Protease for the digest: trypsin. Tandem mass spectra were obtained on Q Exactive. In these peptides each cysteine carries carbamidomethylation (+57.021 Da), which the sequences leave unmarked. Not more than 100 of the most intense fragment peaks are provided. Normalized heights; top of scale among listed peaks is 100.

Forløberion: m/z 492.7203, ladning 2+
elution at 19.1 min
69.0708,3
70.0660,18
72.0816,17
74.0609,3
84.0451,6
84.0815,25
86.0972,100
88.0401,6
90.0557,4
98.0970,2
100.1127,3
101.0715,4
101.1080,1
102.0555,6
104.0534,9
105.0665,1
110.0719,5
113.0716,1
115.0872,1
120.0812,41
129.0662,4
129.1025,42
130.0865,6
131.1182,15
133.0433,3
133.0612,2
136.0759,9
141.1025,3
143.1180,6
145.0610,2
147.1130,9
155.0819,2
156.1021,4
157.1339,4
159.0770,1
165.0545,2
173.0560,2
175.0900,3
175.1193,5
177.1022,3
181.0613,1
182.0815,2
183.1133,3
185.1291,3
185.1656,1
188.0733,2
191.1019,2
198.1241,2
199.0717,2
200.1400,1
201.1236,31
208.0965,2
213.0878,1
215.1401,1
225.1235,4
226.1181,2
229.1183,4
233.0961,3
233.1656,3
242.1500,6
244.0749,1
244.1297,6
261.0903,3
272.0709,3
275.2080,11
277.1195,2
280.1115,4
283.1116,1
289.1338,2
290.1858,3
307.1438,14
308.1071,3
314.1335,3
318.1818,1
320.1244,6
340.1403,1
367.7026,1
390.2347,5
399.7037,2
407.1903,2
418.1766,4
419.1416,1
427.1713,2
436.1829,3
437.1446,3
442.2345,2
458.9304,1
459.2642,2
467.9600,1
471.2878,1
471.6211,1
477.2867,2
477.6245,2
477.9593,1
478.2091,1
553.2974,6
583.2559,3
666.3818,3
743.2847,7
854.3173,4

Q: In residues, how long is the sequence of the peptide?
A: Length: 7 residues.

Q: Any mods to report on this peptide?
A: No reportable modification.

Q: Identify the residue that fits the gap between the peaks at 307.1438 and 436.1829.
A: The residue mass of glutamate (E) is 129.0426, which matches the gap of 129.0391.

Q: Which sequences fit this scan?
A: IQCFECK (0.95)

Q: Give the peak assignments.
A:
y1: 147.1130
y2: 307.1438
y3: 436.1829
y4: 583.2559
y5: 743.2847
b2: 242.1500
y1-H2O: 129.1025
y1-NH3: 130.0865
y2-H2O: 289.1338
y3-H2O: 418.1766
y6-NH3: 854.3173
y6-H2O(2+): 427.1713
b2-NH3: 225.1235
imm. E-H2O: 84.0451
imm. K-NH3: 84.0815
imm. L/I: 86.0972
imm. Q: 101.0715
imm. K: 101.1080
imm. E: 102.0555
imm. F: 120.0812
imm. C(cam): 133.0433